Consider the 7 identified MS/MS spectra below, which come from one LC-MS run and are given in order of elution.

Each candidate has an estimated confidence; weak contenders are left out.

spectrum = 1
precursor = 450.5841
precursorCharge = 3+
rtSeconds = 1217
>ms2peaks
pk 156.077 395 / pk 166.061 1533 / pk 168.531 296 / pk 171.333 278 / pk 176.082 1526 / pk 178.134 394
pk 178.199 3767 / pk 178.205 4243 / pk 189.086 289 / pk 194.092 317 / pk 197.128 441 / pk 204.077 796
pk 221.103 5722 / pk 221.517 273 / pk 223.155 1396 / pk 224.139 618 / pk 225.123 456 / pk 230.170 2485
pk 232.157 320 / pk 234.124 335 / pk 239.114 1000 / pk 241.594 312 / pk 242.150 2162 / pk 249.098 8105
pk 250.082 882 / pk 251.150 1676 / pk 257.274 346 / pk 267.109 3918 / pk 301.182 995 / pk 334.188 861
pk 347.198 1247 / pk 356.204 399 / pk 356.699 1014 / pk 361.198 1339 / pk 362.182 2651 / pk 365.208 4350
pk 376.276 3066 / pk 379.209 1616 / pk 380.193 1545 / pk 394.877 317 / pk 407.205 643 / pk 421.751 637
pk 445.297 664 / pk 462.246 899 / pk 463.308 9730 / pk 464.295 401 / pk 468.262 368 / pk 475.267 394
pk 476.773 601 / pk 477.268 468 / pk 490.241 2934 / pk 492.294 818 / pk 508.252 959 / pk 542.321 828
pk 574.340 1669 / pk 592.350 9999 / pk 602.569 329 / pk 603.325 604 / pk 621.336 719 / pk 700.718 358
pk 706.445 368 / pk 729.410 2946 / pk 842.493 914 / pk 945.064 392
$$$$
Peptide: EHIQLHESK(+229.16)
Chance of being right: 0.99
Mods: a TMT 6/10/11-plex tag on K9; Chemical formula: C56[13C]4H97N16[15N]O18; Intensity explained: 69%; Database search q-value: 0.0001; Protein match: Glycogen debranching enzyme (Agl, F8VPN4)
Labelled peaks:
* 223.155 = y2-H2O++
* 230.170 = whole tag
* 232.157 = y2++
* 239.114 = a2
* 242.150 = int(IQ)
* 249.098 = b2-H2O
* 251.150 = int(HI)
* 267.109 = b2
* 356.204 = y4-H2O++
* 356.699 = y4-NH3++
* 362.182 = b3-H2O
* 365.208 = y4++
* 376.276 = y1
* 379.209 = int(HIQ)
* 380.193 = b3
* 421.751 = y5++
* 445.297 = y2-H2O
* 463.308 = y2
* 476.773 = y6-H2O++
* 477.268 = y6-NH3++
* 490.241 = b4-H2O
* 492.294 = int(HIQL)
* 508.252 = b4
* 542.321 = y7++
* 574.340 = y3-H2O
* 592.350 = y3
* 603.325 = b5-H2O
* 621.336 = b5
* 729.410 = y4
* 842.493 = y5

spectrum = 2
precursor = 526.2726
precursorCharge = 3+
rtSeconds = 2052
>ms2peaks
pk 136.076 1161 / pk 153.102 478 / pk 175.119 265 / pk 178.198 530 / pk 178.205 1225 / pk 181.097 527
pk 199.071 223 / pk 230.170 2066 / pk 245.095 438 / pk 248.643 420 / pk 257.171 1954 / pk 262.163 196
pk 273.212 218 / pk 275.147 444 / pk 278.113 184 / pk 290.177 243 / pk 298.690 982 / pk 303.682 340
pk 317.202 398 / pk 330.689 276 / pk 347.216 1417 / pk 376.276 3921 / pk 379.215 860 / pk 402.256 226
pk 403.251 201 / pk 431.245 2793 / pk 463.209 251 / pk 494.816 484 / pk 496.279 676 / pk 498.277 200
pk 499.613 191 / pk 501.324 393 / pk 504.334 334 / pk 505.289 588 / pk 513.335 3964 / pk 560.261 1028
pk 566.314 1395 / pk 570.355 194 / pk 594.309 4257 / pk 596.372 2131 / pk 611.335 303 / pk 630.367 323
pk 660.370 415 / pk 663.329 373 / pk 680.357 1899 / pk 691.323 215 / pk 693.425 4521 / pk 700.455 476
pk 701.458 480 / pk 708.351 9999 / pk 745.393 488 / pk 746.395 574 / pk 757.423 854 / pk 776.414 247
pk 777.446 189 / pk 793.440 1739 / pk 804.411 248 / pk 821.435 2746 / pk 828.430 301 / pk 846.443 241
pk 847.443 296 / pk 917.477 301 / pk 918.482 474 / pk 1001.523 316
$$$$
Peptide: (+229.16)-ATVEDTAVPAGC(+57.02)R selected as M+1
Chance of being right: 0.90
Mods: a TMT 6/10/11-plex tag on the N-terminus and carbamidomethylation on C12; Chemical formula: C62[13C]4H111N18[15N]O23S; Intensity explained: 11%; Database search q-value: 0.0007; Protein match: N-acetylglucosamine-1-phosphodiester alpha-N-acetylglucosaminidase (Nagpa, Q8BJ48)
Labelled peaks:
* 175.119 = y1
* 230.170 = whole tag
* 273.212 = a1
* 402.256 = b2
* 463.209 = y4
* 501.324 = b3
* 560.261 = y5
* 630.367 = b4
* 745.393 = b5
* 746.395 = b5 isotope
* 828.430 = b6-H2O
* 846.443 = b6
* 847.443 = b6 isotope
* 917.477 = b7
* 918.482 = b7 isotope

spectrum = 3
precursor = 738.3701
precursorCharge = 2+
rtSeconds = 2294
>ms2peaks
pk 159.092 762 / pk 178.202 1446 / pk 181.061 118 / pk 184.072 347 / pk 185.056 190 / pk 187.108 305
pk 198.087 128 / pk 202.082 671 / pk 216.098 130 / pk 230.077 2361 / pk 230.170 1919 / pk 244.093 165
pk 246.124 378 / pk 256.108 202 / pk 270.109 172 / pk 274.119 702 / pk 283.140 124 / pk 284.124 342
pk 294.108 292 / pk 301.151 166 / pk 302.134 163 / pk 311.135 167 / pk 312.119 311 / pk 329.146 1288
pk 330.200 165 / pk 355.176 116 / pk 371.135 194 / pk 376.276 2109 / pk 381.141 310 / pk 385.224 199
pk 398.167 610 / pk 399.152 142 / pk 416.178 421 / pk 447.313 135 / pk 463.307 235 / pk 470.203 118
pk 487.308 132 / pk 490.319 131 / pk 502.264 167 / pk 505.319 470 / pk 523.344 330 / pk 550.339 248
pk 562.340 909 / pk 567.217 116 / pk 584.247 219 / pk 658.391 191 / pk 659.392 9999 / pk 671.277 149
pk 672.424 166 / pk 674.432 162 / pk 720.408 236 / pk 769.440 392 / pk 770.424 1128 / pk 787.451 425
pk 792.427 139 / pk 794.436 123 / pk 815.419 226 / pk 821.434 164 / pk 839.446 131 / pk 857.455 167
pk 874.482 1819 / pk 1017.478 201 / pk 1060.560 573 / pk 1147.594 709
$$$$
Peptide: NDVSWSQPGEK(+229.16)
Chance of being right: 0.99
Mods: a TMT 6/10/11-plex tag on K11; Chemical formula: C61[13C]4H99N16[15N]O22; Intensity explained: 82%; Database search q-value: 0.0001; Protein match: Phosphatidylinositol-binding clathrin assembly protein (Picalm, Q7M6Y3)
Labelled peaks:
* 159.092 = immonium W
* 187.108 = int(VS)
* 198.087 = int(SQ-H2O)
* 202.082 = a2
* 216.098 = int(SQ)
* 230.077 = b2
* 230.170 = whole tag
* 246.124 = int(SW-CO)
* 256.108 = int(SW-H2O)
* 274.119 = int(SW)
* 283.140 = int(QPG)
* 284.124 = int(PGE)
* 301.151 = a3
* 302.134 = int(DVS)
* 311.135 = b3-H2O
* 312.119 = b3-NH3
* 329.146 = b3
* 376.276 = y1
* 385.224 = y5-H2O++
* 398.167 = b4-H2O
* 399.152 = b4-NH3
* 416.178 = b4
* 487.308 = y2-H2O
* 505.319 = y2
* 562.340 = y3
* 584.247 = b5-H2O
* 659.392 = y4
* 671.277 = b6-H2O
* 769.440 = y5-H2O
* 770.424 = y5-NH3
* 787.451 = y5
* 857.455 = y6-NH3
* 874.482 = y6
* 1060.560 = y7
* 1147.594 = y8

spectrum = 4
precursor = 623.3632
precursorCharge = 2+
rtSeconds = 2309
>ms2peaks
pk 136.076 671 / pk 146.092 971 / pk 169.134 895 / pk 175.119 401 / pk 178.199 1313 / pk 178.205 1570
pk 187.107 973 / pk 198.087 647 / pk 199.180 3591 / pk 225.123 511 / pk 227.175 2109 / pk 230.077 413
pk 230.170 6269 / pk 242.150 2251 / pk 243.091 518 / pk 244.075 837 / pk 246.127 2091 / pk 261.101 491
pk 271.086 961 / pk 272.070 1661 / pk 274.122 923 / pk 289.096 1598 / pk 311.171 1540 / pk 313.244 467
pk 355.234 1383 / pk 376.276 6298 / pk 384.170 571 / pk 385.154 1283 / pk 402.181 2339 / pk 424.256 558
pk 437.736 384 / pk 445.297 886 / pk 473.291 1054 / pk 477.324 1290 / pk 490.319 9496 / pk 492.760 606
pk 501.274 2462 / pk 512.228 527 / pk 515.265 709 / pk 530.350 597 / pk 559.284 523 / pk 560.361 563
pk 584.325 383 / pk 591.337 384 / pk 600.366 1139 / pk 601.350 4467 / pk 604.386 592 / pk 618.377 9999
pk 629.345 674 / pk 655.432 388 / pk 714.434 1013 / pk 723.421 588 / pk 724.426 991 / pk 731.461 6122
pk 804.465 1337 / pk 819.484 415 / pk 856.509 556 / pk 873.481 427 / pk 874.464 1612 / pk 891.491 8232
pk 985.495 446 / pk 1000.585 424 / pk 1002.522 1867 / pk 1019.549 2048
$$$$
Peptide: ILQC(+57.02)LQNK(+229.16)
Chance of being right: 0.99
Mods: carbamidomethylation on C4 and a TMT 6/10/11-plex tag on K8; Chemical formula: C51[13C]4H97N14[15N]O15S; Intensity explained: 71%; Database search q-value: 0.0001; Protein match: (Lyso)-N-acylphosphatidylethanolamine lipase (Abhd4, Q8VD66)
Labelled peaks:
* 199.180 = a2
* 227.175 = b2
* 230.170 = whole tag
* 242.150 = int(LQ)
* 246.127 = int(C(+57.02)L-CO)
* 261.101 = int(QC(+57.02)-CO)
* 274.122 = int(C(+57.02)L)
* 289.096 = int(QC(+57.02))
* 355.234 = b3
* 376.276 = y1
* 402.181 = int(LQC(+57.02))
* 437.736 = y5-NH3++
* 473.291 = y2-NH3
* 490.319 = y2
* 515.265 = b4
* 600.366 = y3-H2O
* 601.350 = y3-NH3
* 618.377 = y3
* 714.434 = y4-NH3
* 731.461 = y4
* 874.464 = y5-NH3
* 891.491 = y5
* 1002.522 = y6-NH3
* 1019.549 = y6

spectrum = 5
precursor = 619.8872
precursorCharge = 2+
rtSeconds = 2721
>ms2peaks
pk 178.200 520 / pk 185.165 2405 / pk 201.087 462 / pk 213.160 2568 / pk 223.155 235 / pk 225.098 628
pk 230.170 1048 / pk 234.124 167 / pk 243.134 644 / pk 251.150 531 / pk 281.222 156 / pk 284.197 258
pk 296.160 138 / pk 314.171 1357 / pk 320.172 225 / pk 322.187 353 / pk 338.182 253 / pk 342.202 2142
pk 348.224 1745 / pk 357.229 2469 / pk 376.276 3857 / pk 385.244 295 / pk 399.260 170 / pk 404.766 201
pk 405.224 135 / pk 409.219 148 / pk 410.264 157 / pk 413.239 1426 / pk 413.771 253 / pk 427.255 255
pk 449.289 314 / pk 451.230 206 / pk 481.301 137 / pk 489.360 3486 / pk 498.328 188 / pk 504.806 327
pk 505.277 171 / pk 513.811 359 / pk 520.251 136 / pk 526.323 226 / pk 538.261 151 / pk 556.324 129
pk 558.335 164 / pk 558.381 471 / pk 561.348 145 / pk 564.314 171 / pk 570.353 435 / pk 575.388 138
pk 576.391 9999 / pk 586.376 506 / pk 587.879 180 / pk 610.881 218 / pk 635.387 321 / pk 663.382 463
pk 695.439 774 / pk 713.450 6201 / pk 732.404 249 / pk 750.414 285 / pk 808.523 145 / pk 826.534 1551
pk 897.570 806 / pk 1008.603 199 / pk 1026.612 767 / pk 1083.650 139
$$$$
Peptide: VLEALHSIK(+229.16)
Chance of being right: 0.99
Mods: a TMT 6/10/11-plex tag on K9; Chemical formula: C54[13C]4H100N13[15N]O15; Intensity explained: 94%; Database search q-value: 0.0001; Protein match: Carbonic anhydrase 2 (Ca2, P00920)
Labelled peaks:
* 185.165 = a2
* 201.087 = int(EA)
* 213.160 = b2
* 223.155 = int(LH-CO)
* 225.098 = int(HS)
* 230.170 = whole tag
* 243.134 = int(LE)
* 251.150 = int(LH)
* 296.160 = int(LEA-H2O)
* 314.171 = int(LEA)
* 320.172 = int(LHS-H2O)
* 322.187 = int(ALH)
* 338.182 = int(LHS)
* 342.202 = b3
* 348.224 = y4-H2O++
* 357.229 = y4++
* 376.276 = y1
* 385.244 = a4
* 404.766 = y5-H2O++
* 409.219 = int(ALHS)
* 413.239 = b4
* 413.771 = y5++
* 427.255 = int(LEAL)
* 449.289 = y6++
* 451.230 = int(EALH)
* 489.360 = y2
* 498.328 = a5
* 504.806 = y7-H2O++
* 513.811 = y7++
* 526.323 = b5
* 558.381 = y3-H2O
* 561.348 = y8-H2O++
* 570.353 = y8++
* 576.391 = y3
* 610.881 = parent-H2O++
* 635.387 = a6
* 663.382 = b6
* 695.439 = y4-H2O
* 713.450 = y4
* 732.404 = b7-H2O
* 750.414 = b7
* 808.523 = y5-H2O
* 826.534 = y5
* 897.570 = y6
* 1008.603 = y7-H2O
* 1026.612 = y7

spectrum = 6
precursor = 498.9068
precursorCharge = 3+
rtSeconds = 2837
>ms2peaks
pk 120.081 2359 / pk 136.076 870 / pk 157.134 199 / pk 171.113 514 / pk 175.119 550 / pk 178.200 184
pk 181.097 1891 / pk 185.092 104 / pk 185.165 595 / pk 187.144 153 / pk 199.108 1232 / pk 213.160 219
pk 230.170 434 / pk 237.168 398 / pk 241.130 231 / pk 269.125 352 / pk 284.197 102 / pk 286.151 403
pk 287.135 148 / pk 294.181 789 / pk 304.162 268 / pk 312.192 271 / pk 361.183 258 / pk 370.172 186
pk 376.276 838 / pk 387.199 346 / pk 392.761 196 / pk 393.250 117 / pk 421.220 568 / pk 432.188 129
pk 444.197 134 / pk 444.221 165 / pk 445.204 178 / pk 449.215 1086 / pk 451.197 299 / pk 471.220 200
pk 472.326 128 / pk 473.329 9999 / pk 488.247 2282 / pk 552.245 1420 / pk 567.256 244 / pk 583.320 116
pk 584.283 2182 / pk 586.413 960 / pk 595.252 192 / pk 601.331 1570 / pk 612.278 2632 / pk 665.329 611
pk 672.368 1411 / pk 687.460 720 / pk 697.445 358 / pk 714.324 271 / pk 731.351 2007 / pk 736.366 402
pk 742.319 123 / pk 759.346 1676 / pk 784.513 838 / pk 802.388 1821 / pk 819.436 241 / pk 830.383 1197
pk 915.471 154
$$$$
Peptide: REYYFAITM(+15.99)ER
Chance of being right: 0.99
Mods: oxidation on M9; Chemical formula: C67H99N17O20S; Intensity explained: 54%; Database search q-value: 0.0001; Protein match: Succinate--CoA ligase [ADP-forming] subunit beta, mitochondrial (Sucla2, Q9Z2I9)
Labelled peaks:
* 120.081 = immonium F
* 136.076 = immonium Y
* 175.119 = y1
* 269.125 = b2-NH3
* 286.151 = b2
* 287.135 = y2-NH3
* 304.162 = y2
* 387.199 = y3-CH4SO
* 421.220 = a3
* 432.188 = b3-NH3
* 449.215 = b3
* 451.197 = y3
* 488.247 = y4-CH4SO
* 552.245 = y4
* 584.283 = a4
* 595.252 = b4-NH3
* 601.331 = y5-CH4SO
* 612.278 = b4
* 665.329 = y5
* 672.368 = y6-CH4SO
* 731.351 = a5
* 736.366 = y6
* 742.319 = b5-NH3
* 759.346 = b5
* 802.388 = a6
* 819.436 = y7-CH4SO
* 830.383 = b6

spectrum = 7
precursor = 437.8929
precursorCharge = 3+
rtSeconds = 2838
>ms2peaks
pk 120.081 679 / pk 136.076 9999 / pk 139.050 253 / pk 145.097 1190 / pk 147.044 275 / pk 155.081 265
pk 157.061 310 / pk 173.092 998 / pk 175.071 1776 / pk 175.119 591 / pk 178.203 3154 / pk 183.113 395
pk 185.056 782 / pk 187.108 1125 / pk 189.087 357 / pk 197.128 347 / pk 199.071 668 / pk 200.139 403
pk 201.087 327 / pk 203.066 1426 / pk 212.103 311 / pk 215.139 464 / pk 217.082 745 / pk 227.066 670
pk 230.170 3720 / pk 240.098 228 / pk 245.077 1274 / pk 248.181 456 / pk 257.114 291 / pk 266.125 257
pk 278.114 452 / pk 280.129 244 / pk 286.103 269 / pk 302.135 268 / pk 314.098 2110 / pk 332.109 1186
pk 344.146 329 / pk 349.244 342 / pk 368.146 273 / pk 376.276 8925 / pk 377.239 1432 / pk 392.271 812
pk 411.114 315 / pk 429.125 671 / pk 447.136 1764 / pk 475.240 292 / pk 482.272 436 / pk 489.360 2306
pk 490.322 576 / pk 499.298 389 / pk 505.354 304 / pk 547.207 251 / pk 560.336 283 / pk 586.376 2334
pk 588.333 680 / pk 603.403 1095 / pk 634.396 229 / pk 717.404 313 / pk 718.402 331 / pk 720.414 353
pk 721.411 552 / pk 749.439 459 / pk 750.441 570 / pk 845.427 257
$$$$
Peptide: DSEDVYNLK(+229.16)
Chance of being right: 0.99
Mods: a TMT 6/10/11-plex tag on K9; Chemical formula: C54[13C]4H91N12[15N]O21; Intensity explained: 67%; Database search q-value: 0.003; Protein match: Carboxymethylenebutenolidase homolog (Cmbl, Q8R1G2)
Labelled peaks:
* 136.076 = immonium Y
* 175.071 = a2
* 185.056 = b2-H2O
* 189.087 = int(SE-CO)
* 199.071 = int(SE-H2O)
* 203.066 = b2
* 217.082 = int(SE)
* 227.066 = int(ED-H2O)
* 230.170 = whole tag
* 245.077 = int(ED)
* 278.114 = int(YN)
* 314.098 = b3-H2O
* 332.109 = b3
* 344.146 = int(EDV)
* 376.276 = y1
* 429.125 = b4-H2O
* 447.136 = b4
* 482.272 = y6-NH3++
* 489.360 = y2
* 586.376 = y3-NH3
* 603.403 = y3
* 749.439 = y4-NH3

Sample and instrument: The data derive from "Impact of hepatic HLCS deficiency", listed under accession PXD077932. Sample origin: Mus musculus. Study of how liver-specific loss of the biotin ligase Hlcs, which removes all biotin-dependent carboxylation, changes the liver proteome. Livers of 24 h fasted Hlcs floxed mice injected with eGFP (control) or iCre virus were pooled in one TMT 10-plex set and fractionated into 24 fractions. The digestion used trypsin. MS instrument: Orbitrap Fusion Lumos | fragmentation: HCD.